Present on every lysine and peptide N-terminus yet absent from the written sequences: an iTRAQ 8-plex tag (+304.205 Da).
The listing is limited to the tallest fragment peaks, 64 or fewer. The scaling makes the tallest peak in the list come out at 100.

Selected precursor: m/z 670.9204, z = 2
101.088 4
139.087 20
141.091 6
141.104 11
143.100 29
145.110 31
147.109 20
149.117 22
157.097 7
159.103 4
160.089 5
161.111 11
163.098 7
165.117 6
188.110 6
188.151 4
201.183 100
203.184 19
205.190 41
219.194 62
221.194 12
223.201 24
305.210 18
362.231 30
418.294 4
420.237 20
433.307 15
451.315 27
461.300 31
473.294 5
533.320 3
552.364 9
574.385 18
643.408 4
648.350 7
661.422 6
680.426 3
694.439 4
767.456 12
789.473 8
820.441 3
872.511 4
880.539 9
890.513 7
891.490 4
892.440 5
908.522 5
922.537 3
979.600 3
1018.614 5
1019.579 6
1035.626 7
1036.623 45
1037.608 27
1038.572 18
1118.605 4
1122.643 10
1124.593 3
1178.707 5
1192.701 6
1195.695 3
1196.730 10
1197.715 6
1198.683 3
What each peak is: 451.315: y1+ +K, 552.364: y2+ +T, 680.426: y3+ +Q, 767.456: y4+ +S, 880.539: y5+ +L, 979.600: y6+ +V, 362.231: b1+ +G, 461.300: b2+ +V, 574.385: b3+ +L, 661.422: b4+ +S, 789.473: b5+ +Q, 890.513: b6+ +T, 643.408: b4-H2O+, 872.511: b6-H2O+, 433.307: a2+, 305.210: intact tag
Suggested sequence: GVLSQTK (confident)
PTMs: only the fixed ones
Calculated monoisotopic mass: 1339.8285 Da
Error: -1.7 ppm
Share of listed intensity explained: 23%
Bonds covered: 6 of 6
Taxon: Acanthochromis polyacanthus
Residues whose order the peaks leave open: none

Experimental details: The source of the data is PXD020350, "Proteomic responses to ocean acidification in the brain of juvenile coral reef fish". The sample under study is from Acanthochromis polyacanthus. The study examines how elevated CO2 (short-term, long-term developmental and inter-generational exposure) affects the brain proteome of 5-week-old juvenile spiny damselfish whose parents were either behaviourally sensitive or tolerant to elevated CO2. Pools of three brains per treatment and parental phenotype were labelled with iTRAQ 8-plex, giving two experiments (two family lines) each mixing four CO2 treatments for two parental phenotypes. Proteins were digested with trypsin. Acquisition instrument: Q Exactive HF.